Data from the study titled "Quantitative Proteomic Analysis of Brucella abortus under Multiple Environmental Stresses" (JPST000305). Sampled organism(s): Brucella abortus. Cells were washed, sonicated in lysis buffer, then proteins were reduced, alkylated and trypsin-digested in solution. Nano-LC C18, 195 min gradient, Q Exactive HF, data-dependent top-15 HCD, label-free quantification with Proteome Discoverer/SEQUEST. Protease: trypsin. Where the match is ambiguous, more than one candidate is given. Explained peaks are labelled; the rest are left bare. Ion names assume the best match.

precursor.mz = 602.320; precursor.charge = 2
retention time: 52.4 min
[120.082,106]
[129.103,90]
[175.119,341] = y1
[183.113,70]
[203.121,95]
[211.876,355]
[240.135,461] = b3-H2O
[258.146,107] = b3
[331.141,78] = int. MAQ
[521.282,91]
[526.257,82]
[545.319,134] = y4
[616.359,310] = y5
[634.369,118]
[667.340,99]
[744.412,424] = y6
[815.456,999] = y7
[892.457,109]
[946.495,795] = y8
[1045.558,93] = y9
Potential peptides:
1) GTVMAQAWLAR - confident
PTMs: none
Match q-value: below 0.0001
Taxon: Brucella abortus